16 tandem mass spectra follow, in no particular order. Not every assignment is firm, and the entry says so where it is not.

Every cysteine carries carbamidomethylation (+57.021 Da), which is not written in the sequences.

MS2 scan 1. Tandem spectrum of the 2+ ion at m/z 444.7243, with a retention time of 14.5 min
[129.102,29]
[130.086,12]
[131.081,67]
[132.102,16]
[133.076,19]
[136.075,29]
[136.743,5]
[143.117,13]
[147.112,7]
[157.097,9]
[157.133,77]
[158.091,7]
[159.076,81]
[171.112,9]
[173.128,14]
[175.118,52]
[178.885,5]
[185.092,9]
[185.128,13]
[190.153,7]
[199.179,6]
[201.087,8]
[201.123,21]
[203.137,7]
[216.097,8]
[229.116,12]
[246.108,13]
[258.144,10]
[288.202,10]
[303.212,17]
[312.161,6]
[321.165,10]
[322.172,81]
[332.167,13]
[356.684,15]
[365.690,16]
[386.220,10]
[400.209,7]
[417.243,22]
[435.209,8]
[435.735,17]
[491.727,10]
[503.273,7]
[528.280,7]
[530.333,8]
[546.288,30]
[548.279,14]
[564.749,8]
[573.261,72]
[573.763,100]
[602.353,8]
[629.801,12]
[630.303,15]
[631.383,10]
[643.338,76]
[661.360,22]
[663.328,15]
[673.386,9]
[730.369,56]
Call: SASPEELR
How sure: high, 99%
Not ruled out: none
Taxon: Caenorhabditis elegans; Observed mass: 887.434 Da
Fragment ions: 131.08 is a2, 157.10 is int(SP-28), 158.09 is y1-17, 159.08 is b2, 175.12 is y1, 185.09 is int(SP), 246.11 is b3, 288.20 is y2, 322.17 is y5^2+, 356.68 is y6-18^2+, 365.69 is y6^2+, 417.24 is y3, 528.28 is y4-18, 546.29 is y4, 643.34 is y5, 730.37 is y6

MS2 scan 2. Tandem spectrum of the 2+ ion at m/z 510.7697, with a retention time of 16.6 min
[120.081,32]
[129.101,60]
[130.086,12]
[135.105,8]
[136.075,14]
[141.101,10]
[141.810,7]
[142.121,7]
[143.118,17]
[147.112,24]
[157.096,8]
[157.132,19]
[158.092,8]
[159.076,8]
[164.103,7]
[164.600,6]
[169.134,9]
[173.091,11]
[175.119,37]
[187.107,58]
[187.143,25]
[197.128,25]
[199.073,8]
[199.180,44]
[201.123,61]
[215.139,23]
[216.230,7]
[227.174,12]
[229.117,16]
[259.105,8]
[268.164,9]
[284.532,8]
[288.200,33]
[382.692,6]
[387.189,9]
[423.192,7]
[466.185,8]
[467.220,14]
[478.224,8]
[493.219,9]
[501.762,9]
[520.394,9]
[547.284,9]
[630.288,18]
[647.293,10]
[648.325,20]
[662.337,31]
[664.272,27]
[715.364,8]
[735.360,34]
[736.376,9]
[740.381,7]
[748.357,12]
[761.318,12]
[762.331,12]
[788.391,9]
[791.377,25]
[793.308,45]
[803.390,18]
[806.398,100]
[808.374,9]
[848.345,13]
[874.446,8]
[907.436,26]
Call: LTASTSGDLR
How sure: high, 99%
Not ruled out: none
Taxon: Caenorhabditis elegans; Observed mass: 1019.525 Da
Fragment ions: 158.09 is y1-17, 175.12 is y1, 187.14 is a2, 197.13 is b2-18, 215.14 is b2, 268.16 is b3-18, 288.20 is y2, 501.76 is prec-18^2+, 547.28 is y5, 648.33 is y6, 735.36 is y7, 788.39 is y8-18, 806.40 is y8, 907.44 is y9

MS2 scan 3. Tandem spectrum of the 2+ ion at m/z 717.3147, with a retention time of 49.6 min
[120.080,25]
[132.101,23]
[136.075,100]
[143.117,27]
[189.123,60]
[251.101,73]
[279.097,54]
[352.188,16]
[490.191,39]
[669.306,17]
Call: DYLGGSPNYDYGL
How sure: fairly high, 90%
Not ruled out: none
Taxon: Caenorhabditis elegans; Observed mass: 1432.615 Da
Fragment ions: 132.10 is y1, 136.08 is Imm-Y, 189.12 is y2, 251.10 is a2, 279.10 is b2, 352.19 is y3, 490.19 is int(PNYD)

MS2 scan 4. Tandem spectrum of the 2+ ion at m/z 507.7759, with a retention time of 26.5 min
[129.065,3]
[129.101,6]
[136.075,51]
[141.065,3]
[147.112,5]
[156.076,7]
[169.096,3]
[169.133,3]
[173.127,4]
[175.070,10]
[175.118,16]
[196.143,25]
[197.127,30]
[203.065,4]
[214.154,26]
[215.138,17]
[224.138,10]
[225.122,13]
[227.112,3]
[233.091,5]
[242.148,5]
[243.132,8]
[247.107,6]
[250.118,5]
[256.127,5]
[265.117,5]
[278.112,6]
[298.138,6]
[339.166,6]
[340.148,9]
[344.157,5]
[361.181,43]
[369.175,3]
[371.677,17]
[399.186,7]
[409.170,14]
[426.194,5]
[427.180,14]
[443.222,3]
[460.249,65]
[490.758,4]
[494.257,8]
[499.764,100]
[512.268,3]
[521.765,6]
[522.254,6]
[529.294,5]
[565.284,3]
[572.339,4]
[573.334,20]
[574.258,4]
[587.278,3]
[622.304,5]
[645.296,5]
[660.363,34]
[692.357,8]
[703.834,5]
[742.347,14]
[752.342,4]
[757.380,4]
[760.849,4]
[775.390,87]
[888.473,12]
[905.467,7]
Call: EAELTLNPK
How sure: low, 40%
Not ruled out: another sequence or form [low, 60%]
Observed mass: 1013.537 Da
Fragment ions: 129.10 is y1-18, 147.11 is y1, 443.22 is b4, 572.34 is y5

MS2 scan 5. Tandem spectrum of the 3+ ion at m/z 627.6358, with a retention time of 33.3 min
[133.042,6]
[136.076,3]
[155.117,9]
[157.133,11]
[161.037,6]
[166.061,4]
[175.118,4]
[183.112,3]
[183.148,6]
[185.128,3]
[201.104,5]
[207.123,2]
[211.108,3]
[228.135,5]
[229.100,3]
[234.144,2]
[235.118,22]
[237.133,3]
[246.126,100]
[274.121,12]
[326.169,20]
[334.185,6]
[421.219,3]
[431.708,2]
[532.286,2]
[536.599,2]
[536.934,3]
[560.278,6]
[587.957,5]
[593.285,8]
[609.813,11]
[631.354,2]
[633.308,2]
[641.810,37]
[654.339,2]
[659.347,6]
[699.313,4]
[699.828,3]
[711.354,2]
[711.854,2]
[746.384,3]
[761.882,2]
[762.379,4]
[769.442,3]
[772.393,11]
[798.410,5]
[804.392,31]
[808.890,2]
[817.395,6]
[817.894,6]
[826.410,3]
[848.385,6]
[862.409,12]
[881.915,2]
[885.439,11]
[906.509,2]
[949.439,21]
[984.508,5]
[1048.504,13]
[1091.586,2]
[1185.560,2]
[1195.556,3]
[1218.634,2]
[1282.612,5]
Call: CIPIDPHVSPNTVM(ox)ER
How sure: fairly high, 90%
Not ruled out: none
Taxon: Caenorhabditis elegans; Observed mass: 1879.886 Da
Fragment ions: 133.04 is a1, 175.12 is y1, 207.12 is int(PH-28), 235.12 is int(PH), 237.13 is int(HV), 246.13 is a2, 274.12 is b2, 326.17 is int(PID), 334.19 is int(PHV), 421.22 is int(PHVS), 431.71 is y7^2+, 536.60 is y14^3+, 536.93 is y14^3+ iso1, 560.28 is int(PIDPH), 593.29 is y10^2+, 609.81 is y11-64^2+, 641.81 is y11^2+, 659.35 is int(PIDPHV), 772.39 is y14-64^2+, 798.41 is y7-64, 804.39 is y14^2+, 862.41 is y7, 885.44 is y8-64, 949.44 is y8, 984.51 is y9-64, 1048.50 is y9, 1185.56 is y10, 1282.61 is y11

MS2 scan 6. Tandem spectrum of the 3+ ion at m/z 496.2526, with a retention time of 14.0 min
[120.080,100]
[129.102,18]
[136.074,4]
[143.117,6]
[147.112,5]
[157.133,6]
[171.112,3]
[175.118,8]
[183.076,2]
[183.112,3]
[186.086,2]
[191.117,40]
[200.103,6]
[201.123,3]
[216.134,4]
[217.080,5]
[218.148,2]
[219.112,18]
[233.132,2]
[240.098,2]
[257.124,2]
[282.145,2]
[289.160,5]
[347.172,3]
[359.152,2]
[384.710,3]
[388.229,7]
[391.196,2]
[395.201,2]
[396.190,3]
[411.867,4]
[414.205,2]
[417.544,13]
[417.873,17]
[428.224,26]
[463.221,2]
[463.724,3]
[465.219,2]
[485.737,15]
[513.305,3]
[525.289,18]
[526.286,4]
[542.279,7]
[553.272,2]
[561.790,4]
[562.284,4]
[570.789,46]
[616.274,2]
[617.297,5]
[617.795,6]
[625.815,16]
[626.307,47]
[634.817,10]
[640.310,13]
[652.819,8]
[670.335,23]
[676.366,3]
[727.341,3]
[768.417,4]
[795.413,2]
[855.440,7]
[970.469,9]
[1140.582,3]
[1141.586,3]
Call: FAQGLDSKDHVNR
How sure: high, 99%
Not ruled out: none
Taxon: Caenorhabditis elegans; Observed mass: 1485.736 Da
Fragment ions: 120.08 is Imm-F, 143.12 is int(GL-28), 171.11 is int(GL), 175.12 is y1, 186.09 is int(QG), 191.12 is a2, 200.10 is int(AQ), 216.13 is int(SK), 219.11 is b2, 257.12 is int(AQG), 289.16 is y2, 347.17 is b3, 384.71 is y6^2+, 388.23 is y3, 428.22 is y7^2+, 485.74 is y8^2+, 525.29 is y4, 542.28 is y9^2+, 561.79 is y10-18^2+, 562.28 is y10-17^2+, 570.79 is y10^2+, 625.82 is y11-18^2+, 626.31 is y11-17^2+, 634.82 is y11^2+, 640.31 is y5, 670.34 is y12^2+, 768.42 is y6, 855.44 is y7, 970.47 is y8, 1140.58 is y10, 1141.59 is y10 iso1

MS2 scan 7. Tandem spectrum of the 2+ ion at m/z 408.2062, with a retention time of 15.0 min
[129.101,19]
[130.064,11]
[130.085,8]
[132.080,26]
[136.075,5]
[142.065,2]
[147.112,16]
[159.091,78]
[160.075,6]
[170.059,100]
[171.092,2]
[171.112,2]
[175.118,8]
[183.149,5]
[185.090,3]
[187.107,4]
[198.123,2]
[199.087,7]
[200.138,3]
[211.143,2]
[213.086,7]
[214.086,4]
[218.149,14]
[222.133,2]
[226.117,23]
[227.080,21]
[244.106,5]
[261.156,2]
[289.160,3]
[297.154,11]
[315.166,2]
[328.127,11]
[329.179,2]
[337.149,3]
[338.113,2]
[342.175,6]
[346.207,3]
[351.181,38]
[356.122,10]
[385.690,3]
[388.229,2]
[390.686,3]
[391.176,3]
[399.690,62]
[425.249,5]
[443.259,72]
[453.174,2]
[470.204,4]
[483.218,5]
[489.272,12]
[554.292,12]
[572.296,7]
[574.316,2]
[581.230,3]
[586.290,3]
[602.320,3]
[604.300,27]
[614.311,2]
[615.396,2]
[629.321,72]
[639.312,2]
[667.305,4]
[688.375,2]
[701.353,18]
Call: WGEPQAK
How sure: high, 99%
Not ruled out: none
Taxon: Caenorhabditis elegans; Observed mass: 814.398 Da
Fragment ions: 129.10 is y1-18, 130.09 is y1-17, 147.11 is y1, 159.09 is Imm-W, 198.12 is int(PQ-28), 200.14 is y2-18, 218.15 is y2, 222.13 is y4^2+, 226.12 is int(PQ), 244.11 is b2, 297.15 is int(PQA), 315.17 is y6^2+, 329.18 is y3-17, 346.21 is y3, 399.69 is prec-17^2+, 425.25 is y4-18, 443.26 is y4, 470.20 is b4, 554.29 is y5-18, 572.30 is y5, 581.23 is b5-17, 629.32 is y6

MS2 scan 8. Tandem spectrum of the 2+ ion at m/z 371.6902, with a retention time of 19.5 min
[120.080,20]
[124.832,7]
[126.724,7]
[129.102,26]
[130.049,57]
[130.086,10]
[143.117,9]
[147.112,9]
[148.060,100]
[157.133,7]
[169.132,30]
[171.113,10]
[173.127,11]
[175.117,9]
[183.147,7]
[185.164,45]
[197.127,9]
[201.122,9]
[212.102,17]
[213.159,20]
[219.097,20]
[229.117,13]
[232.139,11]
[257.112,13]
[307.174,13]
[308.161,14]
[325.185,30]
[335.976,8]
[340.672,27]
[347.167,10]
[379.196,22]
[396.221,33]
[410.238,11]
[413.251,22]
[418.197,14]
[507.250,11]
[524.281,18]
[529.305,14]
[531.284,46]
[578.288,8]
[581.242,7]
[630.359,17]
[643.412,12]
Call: NPLAQAE
How sure: high, 99%
Not ruled out: none
Taxon: Caenorhabditis elegans; Observed mass: 741.366 Da
Fragment ions: 130.05 is y1-18, 148.06 is y1, 212.10 is b2, 219.10 is y2, 307.17 is b3-18, 308.16 is b3-17, 325.19 is b3, 379.20 is b4-17, 396.22 is b4, 410.24 is int(PLAQ), 418.20 is y4, 507.25 is b5-17, 524.28 is b5, 578.29 is b6-17

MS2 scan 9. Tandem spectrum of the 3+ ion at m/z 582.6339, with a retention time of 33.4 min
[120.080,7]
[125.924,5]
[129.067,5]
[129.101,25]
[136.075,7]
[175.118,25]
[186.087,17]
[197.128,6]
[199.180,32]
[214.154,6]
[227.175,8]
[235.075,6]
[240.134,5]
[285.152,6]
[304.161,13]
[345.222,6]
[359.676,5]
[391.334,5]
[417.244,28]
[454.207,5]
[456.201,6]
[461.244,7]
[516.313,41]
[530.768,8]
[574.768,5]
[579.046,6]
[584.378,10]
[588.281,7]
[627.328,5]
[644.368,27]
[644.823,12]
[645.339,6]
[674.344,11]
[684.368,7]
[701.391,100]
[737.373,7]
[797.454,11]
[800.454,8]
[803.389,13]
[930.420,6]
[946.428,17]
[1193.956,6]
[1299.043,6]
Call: IISM(ox)QEGGNVGQVLER
How sure: high, 99%
Not ruled out: none
Taxon: Caenorhabditis elegans; Observed mass: 1744.880 Da
Fragment ions: 175.12 is y1, 186.09 is int(GQ), 199.18 is a2, 227.18 is b2, 235.08 is int(SM(ox)), 304.16 is y2, 417.24 is y3, 461.24 is b4, 516.31 is y4, 644.37 is y5, 684.37 is y6-17, 701.39 is y6, 800.45 is y7, 946.43 is b9

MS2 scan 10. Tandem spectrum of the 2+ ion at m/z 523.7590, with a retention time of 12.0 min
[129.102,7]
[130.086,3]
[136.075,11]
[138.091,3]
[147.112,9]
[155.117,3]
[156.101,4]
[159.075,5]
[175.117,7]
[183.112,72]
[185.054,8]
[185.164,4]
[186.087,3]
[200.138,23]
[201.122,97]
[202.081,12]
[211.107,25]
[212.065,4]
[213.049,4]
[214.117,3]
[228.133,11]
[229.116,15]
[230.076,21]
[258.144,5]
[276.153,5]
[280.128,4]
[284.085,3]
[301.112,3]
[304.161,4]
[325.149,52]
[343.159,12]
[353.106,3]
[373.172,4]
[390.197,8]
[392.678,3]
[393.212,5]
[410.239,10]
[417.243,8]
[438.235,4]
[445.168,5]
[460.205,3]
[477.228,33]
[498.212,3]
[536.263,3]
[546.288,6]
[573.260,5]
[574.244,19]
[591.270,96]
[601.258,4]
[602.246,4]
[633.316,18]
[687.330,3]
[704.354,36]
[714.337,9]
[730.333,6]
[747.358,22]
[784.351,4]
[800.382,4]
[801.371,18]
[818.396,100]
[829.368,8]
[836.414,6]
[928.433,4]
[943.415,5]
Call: EVNINSNEK
How sure: high, 99%
Not ruled out: none
Taxon: Caenorhabditis elegans; Observed mass: 1045.503 Da
Fragment ions: 129.10 is y1-18, 130.09 is y1-17, 147.11 is y1, 200.14 is int(NI-28), 201.12 is a2, 202.08 is int(NS), 211.11 is b2-18, 214.12 is int(VN), 228.13 is int(NI), 229.12 is b2, 258.14 is y2-18, 276.15 is y2, 325.15 is b3-18, 343.16 is b3, 373.17 is y3-17, 390.20 is y3, 438.24 is b4-18, 445.17 is int(NSNE), 460.21 is y4-17, 477.23 is y4, 573.26 is y5-18, 574.24 is y5-17, 591.27 is y5, 687.33 is y6-17, 704.35 is y6, 800.38 is y7-18, 801.37 is y7-17, 818.40 is y7

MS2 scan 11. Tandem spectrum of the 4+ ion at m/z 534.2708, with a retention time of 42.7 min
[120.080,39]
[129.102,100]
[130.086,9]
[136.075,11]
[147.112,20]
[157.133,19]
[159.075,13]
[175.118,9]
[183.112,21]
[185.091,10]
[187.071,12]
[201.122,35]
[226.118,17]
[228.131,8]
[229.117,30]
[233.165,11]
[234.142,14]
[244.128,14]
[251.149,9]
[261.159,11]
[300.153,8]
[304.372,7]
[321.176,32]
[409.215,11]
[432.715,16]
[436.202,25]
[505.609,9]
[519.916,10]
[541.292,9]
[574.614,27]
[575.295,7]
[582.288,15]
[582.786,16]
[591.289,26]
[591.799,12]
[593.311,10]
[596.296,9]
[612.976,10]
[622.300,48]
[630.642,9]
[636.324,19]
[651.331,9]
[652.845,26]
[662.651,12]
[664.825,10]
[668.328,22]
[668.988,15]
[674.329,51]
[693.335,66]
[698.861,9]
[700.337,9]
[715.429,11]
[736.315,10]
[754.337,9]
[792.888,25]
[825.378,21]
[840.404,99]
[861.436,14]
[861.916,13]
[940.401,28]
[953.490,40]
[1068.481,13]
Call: LDALHSTEADKLFASVDSSK
How sure: high, 99%
Not ruled out: none
Taxon: Caenorhabditis elegans; Observed mass: 2133.054 Da
Fragment ions: 120.08 is Imm-F, 129.10 is y1-18, 130.09 is y1-17, 147.11 is y1, 159.08 is int(AS), 187.07 is int(DA), 201.12 is a2, 229.12 is b2, 233.17 is int(LF-28), 234.14 is y2, 244.13 is int(DK), 251.15 is int(LH), 261.16 is int(LF), 300.15 is b3, 321.18 is y3, 409.22 is int(ALHS), 436.20 is y4, 541.29 is y10^2+, 574.61 is y16^3+, 582.29 is b11-18^2+, 582.79 is b11-17^2+, 591.29 is b11^2+, 622.30 is y6, 674.33 is y19^3+, 693.34 is y7, 792.89 is y15^2+, 840.40 is y8, 953.49 is y9

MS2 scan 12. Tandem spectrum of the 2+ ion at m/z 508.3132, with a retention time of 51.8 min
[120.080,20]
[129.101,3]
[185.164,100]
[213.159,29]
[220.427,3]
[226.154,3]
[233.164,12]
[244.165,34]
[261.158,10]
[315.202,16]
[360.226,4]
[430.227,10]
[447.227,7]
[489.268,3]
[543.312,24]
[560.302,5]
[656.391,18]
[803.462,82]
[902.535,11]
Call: LVFLLDAPK
How sure: high, 99%
Not ruled out: none
Taxon: Caenorhabditis elegans; Observed mass: 1014.612 Da
Fragment ions: 120.08 is Imm-F, 129.10 is y1-18, 185.16 is a2, 213.16 is b2, 226.15 is y2-18, 233.16 is int(FL-28), 244.17 is y2, 261.16 is int(FL), 315.20 is y3, 360.23 is b3, 430.23 is y4, 489.27 is int(FLLD), 543.31 is y5, 656.39 is y6, 803.46 is y7, 902.54 is y8

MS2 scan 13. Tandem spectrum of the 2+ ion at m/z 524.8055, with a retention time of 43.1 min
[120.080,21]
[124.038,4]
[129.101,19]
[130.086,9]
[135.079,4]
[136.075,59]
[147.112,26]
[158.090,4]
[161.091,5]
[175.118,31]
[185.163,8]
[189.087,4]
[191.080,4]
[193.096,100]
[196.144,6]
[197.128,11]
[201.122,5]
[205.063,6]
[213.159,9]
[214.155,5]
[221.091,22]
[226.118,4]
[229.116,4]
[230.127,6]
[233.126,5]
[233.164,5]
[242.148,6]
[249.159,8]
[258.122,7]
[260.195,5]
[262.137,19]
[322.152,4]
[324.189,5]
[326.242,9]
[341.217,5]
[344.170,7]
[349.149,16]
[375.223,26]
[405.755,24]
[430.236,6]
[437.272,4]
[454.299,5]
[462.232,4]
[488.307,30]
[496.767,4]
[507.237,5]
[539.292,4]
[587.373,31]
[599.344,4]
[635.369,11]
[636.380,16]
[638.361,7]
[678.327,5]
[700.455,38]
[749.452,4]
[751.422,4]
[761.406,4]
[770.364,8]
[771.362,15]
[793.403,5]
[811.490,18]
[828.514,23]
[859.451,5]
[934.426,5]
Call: GYQIVLLDK
How sure: high, 99%
Not ruled out: none
Taxon: Caenorhabditis elegans; Observed mass: 1047.596 Da
Fragment ions: 129.10 is y1-18, 130.09 is y1-17, 136.08 is Imm-Y, 147.11 is y1, 185.16 is int(IV-28), 193.10 is a2, 201.12 is int(LD-28), 213.16 is int(IV), 214.16 is int(QI-28), 221.09 is b2, 229.12 is int(LD), 242.15 is int(QI), 262.14 is y2, 326.24 is int(IVL), 341.22 is int(QIV), 349.15 is b3, 375.22 is y3, 405.76 is y7-18^2+, 454.30 is int(QIVL), 462.23 is b4, 488.31 is y4, 587.37 is y5, 700.46 is y6, 811.49 is y7-17, 828.51 is y7

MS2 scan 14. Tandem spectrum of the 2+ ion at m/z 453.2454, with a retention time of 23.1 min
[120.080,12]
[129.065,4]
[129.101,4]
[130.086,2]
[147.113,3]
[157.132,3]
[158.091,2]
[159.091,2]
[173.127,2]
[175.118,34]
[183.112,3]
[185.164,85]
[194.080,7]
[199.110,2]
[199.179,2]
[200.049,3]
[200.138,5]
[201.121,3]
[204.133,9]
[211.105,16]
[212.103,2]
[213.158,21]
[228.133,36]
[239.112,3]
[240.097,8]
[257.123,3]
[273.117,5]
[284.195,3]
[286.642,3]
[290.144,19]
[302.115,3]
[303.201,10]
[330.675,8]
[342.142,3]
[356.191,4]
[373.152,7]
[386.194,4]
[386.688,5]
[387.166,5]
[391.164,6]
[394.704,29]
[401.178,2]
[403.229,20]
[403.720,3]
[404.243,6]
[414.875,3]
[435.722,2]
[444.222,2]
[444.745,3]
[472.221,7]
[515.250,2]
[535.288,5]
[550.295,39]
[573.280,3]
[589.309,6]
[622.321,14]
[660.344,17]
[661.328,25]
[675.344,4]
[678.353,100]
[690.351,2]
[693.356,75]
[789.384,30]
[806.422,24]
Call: VQQFLDR
How sure: high, 99%
Not ruled out: none
Observed mass: 904.476 Da
Fragment ions: 120.08 is Imm-F, 158.09 is y1-17, 175.12 is y1, 200.14 is a2, 211.11 is b2-17, 228.13 is b2, 257.12 is int(QQ), 273.12 is y2-17, 290.14 is y2, 330.68 is y5-18^2+, 356.19 is b3, 394.70 is y6-18^2+, 403.23 is y3, 550.30 is y4, 660.34 is y5-18, 661.33 is y5-17, 678.35 is y5, 789.38 is y6-17

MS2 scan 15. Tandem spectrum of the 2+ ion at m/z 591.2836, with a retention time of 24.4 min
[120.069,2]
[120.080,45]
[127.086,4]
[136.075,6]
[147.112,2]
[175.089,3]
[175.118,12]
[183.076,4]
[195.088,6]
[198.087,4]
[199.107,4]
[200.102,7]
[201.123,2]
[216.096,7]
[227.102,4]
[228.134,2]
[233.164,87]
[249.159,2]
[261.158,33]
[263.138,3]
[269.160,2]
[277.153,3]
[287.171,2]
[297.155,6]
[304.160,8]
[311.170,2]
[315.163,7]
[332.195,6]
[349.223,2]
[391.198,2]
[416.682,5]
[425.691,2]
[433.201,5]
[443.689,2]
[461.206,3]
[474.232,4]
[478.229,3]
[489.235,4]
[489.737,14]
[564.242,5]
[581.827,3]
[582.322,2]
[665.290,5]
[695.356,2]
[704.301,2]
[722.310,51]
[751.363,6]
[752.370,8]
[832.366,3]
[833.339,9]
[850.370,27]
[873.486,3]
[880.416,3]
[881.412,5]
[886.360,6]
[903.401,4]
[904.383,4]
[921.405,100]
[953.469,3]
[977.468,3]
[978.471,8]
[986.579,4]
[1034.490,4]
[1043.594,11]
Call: FIAQGTMEER
How sure: high, 99%
Not ruled out: none
Taxon: Caenorhabditis elegans; Observed mass: 1180.553 Da
Fragment ions: 120.08 is Imm-F, 175.12 is y1, 200.10 is int(AQ), 233.16 is a2, 261.16 is b2, 304.16 is y2, 332.20 is b3, 416.68 is y7-18^2+, 425.69 is y7^2+, 433.20 is y3, 461.21 is y8^2+, 564.24 is y4, 665.29 is y5, 704.30 is y6-18, 722.31 is y6, 832.37 is y7-18, 833.34 is y7-17, 850.37 is y7, 903.40 is y8-18, 904.38 is y8-17, 921.41 is y8, 1034.49 is y9

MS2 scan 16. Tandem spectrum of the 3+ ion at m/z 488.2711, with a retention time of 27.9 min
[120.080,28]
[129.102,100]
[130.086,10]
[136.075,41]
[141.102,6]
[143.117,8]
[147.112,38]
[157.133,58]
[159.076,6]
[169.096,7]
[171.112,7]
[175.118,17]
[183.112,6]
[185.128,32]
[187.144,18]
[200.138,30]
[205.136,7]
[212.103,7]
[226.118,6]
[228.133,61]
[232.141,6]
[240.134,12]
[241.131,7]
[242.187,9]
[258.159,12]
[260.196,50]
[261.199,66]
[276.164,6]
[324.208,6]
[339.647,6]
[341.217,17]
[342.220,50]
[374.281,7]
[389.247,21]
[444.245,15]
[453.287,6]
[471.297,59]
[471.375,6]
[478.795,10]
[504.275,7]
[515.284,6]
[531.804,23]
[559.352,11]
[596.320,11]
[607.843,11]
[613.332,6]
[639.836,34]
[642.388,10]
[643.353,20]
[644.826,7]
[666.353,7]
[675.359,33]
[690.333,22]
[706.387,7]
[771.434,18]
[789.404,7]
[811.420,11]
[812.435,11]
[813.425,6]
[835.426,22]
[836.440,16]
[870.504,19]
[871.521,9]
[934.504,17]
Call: LASEKVEM(ox)AVLTR
How sure: high, 99%
Not ruled out: none
Taxon: Caenorhabditis elegans; Observed mass: 1461.791 Da
Fragment ions: 157.13 is a2, 175.12 is y1, 185.13 is b2, 258.16 is y2-18, 276.16 is y2, 389.25 is y3, 444.25 is int(SEKV), 471.30 is y4-17, 531.80 is y9^2+, 559.35 is y5, 596.32 is y10^2+, 639.84 is y11^2+, 642.39 is y6-64, 643.35 is y12-64^2+, 666.35 is y12-18^2+, 675.36 is y12^2+, 706.39 is y6, 771.43 is y7-64, 835.43 is y7, 870.50 is y8-64, 934.50 is y8

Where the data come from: The specimen is from Caenorhabditis elegans. Experimental condition: material: embryos; treatment: heat stress (26 °C); extract: GFP-Trap immunoprecipitation. enzyme=trypsin. Instrument: Orbitrap Exploris 480 (fragmentation by HCD).